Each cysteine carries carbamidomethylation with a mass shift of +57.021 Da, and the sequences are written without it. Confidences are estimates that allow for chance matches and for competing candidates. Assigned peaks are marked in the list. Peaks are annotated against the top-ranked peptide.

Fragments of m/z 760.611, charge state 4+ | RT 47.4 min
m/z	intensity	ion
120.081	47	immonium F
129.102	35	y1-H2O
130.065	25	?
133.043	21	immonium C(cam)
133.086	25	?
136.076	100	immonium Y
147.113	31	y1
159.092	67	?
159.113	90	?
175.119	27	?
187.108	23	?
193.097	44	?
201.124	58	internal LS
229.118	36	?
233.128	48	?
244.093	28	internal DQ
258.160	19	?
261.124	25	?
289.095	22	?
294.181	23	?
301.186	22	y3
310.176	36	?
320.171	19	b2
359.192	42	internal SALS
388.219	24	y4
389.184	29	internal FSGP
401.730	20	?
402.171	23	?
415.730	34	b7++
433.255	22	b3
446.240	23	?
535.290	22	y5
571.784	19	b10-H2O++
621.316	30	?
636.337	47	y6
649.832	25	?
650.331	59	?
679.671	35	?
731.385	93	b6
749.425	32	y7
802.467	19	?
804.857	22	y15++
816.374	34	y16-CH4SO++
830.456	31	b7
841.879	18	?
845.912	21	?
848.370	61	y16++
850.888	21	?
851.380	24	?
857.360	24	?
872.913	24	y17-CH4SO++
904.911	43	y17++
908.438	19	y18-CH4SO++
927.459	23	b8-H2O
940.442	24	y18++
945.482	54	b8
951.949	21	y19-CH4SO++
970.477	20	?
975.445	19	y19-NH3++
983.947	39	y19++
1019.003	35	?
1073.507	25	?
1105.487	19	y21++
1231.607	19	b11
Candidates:
1. YRLPSNVDQSALSCSLSADGM[Oxidation]LTFSGPK with a sodium ion in place of a proton (+21.982 Da) (unlocalised), 90%
Protein: Alpha-crystallin A chain (CRYAA, P02470)

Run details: The sample was taken from Bos taurus. Recorded for this sample: material: lens cortex (laser capture microdissected). Digestion enzyme: trypsin. Instrument = Q Exactive Plus; fragmentation = HCD.